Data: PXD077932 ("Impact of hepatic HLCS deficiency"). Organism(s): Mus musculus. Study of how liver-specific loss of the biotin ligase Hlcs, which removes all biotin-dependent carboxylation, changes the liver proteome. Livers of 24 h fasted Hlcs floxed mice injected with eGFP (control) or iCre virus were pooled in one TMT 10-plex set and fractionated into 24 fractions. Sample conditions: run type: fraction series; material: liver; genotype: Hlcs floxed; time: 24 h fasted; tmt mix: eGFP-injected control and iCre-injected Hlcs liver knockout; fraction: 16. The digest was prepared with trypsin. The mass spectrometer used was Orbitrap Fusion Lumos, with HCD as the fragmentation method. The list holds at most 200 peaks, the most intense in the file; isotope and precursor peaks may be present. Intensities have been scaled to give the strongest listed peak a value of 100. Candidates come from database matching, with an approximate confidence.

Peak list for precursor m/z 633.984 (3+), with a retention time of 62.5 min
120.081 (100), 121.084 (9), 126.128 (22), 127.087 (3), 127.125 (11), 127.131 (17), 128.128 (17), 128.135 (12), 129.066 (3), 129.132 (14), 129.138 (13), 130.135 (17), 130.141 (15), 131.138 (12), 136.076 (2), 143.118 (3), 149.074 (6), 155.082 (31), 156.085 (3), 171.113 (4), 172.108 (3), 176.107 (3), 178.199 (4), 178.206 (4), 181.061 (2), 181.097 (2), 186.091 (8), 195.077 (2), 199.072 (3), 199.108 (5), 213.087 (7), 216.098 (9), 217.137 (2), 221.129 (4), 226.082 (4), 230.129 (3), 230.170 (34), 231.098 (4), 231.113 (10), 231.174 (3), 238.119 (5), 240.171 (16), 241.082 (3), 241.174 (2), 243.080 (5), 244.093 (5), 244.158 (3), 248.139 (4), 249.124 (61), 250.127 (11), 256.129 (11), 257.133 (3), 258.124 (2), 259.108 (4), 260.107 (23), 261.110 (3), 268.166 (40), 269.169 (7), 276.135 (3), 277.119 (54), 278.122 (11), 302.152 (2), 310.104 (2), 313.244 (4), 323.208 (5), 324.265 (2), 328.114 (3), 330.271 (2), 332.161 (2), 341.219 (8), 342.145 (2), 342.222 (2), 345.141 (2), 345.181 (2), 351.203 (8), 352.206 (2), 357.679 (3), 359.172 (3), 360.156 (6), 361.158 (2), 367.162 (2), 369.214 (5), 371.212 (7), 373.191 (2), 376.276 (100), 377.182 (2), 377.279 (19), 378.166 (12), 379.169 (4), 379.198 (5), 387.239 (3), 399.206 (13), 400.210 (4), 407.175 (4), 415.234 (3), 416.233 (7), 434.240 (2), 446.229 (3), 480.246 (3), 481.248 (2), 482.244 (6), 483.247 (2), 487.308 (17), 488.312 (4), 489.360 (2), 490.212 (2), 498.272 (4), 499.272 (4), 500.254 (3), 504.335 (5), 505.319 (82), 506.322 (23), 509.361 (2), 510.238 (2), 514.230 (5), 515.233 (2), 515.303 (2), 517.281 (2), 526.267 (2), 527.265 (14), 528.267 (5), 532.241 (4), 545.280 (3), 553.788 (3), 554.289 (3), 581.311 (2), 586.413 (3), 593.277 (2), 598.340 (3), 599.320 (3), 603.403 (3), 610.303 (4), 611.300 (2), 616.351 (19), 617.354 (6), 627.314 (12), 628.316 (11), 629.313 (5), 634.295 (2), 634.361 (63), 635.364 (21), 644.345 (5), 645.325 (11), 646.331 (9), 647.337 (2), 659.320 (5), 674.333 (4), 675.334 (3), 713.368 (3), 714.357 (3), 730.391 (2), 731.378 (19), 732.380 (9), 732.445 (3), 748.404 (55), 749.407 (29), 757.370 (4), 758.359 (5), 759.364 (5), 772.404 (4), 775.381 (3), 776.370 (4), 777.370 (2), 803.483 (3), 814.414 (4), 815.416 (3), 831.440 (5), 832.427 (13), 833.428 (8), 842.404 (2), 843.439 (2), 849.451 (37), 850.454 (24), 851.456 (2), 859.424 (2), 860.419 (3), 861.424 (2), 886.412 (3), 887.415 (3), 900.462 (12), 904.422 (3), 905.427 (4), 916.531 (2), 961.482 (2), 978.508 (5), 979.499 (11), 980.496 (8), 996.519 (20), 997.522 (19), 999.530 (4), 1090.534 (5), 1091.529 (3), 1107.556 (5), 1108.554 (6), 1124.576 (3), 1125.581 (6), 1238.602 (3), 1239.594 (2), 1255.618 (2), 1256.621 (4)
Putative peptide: FETPGIMQFTNEEK[TMT6plex]
Certainty: 0.99
Matched intensity: 75%
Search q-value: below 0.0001
Neutral mass: 1898.930 Da
Order taken from the database: F1-E2, N11-E12
Annotation:
  120.081 imm(F)
  121.084 imm(F) isotope
  126.128 tag reporter
  127.087 internal-PG-CO
  127.125 tag reporter
  127.131 tag reporter
  128.128 tag reporter
  128.135 tag reporter
  129.132 tag reporter
  129.138 tag reporter
  130.135 tag reporter
  130.141 tag reporter
  131.138 tag reporter
  143.118 internal-GI-CO
  155.082 internal-PG
  156.085 internal-PG isotope
  171.113 internal-GI
  181.097 internal-TP-H2O
  199.108 internal-TP
  213.087 internal-ET-H2O
  216.098 internal-TN
  226.082 internal-NE-H2O
  230.170 cleaved tag
  231.098 internal-ET
  231.174 cleaved tag isotope
  238.119 internal-TPG-H2O
  244.093 internal-NE
  244.158 y2-H2O^2+
  248.139 internal-QF-CO
  249.124 a2
  250.127 a2 isotope
  256.129 internal-TPG
  257.133 internal-TPG isotope
  259.108 b2-H2O
  260.107 internal-MQ
  261.110 internal-MQ isotope
  268.166 internal-PGI
  269.169 internal-PGI isotope
  276.135 internal-QF
  277.119 b2
  278.122 b2 isotope
  302.152 internal-GIM
  345.141 internal-TNE
  359.172 internal-QFT-H2O
  360.156 b3-H2O
  361.158 b3-H2O isotope
  369.214 internal-TPGI
  373.191 internal-IMQ
  376.276 y1
  377.182 internal-QFT
  377.279 y1 isotope
  378.166 b3
  379.169 b3 isotope
  399.206 internal-PGIM
  400.210 internal-PGIM isotope
  407.175 internal-MQF
  487.308 y2-H2O
  488.312 y2-H2O isotope
  505.319 y2
  506.322 y2 isotope
  514.230 b5-H2O
  515.233 b5-H2O isotope
  527.265 internal-PGIMQ
  528.267 internal-PGIMQ isotope
  532.241 b5
  553.788 y7-H2O^2+
  554.289 y7-H2O^2+ isotope
  616.351 y3-H2O
  617.354 y3-H2O isotope
  627.314 b6-H2O
  645.325 b6
  646.331 b6 isotope
  647.337 b6 2nd isotope
  674.333 internal-PGIMQF
  675.334 internal-PGIMQF isotope
  713.368 y10^2+
  730.391 y4-H2O
  731.378 y4-NH3
  732.380 y4-NH3 isotope
  748.404 y4
  749.407 y4 isotope
  758.359 b7-H2O
  776.370 b7
  777.370 b7 isotope
  831.440 y5-H2O
  832.427 y5-NH3
  833.428 y5-NH3 isotope
  849.451 y5
  850.454 y5 isotope
  851.456 y5 2nd isotope
  886.412 b8-H2O
  904.422 b8
  905.427 b8 isotope
  978.508 y6-H2O
  979.499 y6-NH3
  980.496 y6-NH3 isotope
  996.519 y6
  997.522 y6 isotope
  1107.556 y7-NH3
  1108.554 y7-NH3 isotope
  1124.576 y7
  1238.602 y8-NH3
  1255.618 y8